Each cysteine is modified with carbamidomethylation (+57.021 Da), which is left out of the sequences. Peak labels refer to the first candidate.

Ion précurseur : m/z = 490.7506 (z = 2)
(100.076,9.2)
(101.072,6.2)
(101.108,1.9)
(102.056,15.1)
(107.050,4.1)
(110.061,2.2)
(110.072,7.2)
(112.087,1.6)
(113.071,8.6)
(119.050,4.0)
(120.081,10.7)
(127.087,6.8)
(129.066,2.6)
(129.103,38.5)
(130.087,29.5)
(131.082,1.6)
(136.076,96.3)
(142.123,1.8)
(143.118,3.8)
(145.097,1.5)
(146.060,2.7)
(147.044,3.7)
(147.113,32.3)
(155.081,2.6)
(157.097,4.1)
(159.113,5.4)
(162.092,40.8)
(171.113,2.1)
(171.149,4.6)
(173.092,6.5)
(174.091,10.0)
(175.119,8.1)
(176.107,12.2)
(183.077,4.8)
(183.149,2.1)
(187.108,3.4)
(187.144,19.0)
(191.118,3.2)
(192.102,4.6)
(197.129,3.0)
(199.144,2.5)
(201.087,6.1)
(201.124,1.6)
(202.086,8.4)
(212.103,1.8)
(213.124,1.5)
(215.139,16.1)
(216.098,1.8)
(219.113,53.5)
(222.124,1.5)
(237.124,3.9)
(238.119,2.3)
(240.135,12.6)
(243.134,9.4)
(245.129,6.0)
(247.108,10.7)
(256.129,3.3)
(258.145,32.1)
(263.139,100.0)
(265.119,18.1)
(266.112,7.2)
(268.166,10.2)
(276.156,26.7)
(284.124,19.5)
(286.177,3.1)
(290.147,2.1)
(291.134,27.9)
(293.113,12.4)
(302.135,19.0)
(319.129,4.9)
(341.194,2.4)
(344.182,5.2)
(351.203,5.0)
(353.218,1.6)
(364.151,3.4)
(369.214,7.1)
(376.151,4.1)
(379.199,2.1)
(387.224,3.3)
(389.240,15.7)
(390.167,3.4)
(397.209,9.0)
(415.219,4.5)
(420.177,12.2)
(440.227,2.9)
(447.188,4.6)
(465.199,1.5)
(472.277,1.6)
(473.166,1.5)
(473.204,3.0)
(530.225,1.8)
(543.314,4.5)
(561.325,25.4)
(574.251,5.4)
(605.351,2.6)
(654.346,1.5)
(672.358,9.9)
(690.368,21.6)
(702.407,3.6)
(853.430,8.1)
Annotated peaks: 147.113 y1; 276.156 y2; 389.240 y3; 561.325 y5; 690.368 y6; 853.430 y7; 291.134 b2; 420.177 b3; 129.103 y1-H2O; 130.087 y1-NH3; 258.145 y2-H2O; 472.277 y4-H2O; 543.314 y5-H2O; 672.358 y6-H2O; 473.204 b4-H2O; 574.251 b5-H2O; 100.076 a1; 263.139 a2; 145.097 internal-AT-CO; 155.081 internal-AT-H2O; 173.092 internal-AT; 183.077 internal-EA-H2O; 187.144 internal-TL-CO; 197.129 internal-TL-H2O; 201.087 internal-EA; 215.139 internal-TL; 243.134 internal-LE; 265.119 internal-YE-CO; 268.166 internal-ATL-H2O; 284.124 internal-EAT-H2O; 286.177 internal-ATL; 293.113 internal-YE; 302.135 internal-EAT; 344.182 internal-TLE; 364.151 internal-YEA; 415.219 internal-EATL; 465.199 internal-YEAT; 101.108 imm. K; 102.056 imm. E; 136.076 imm. Y
First choice: [+26.0157]-TYEATLEK 90%
Modifications: an acetaldehyde adduct on the N-terminus; Calculated monoisotopic mass: 979.4862 Da; Mass error: +0.4 ppm; Bonds covered: 6 of 7; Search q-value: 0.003; Source protein: Albumin (ALB, P35747); Neutral mass: 979.487 Da

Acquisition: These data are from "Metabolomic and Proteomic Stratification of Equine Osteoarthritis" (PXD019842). Species of origin: Equus caballus. Experimental condition: material: synovial fluid; extract: native (no depletion). The protease here was trypsin. Instrument: Q Exactive.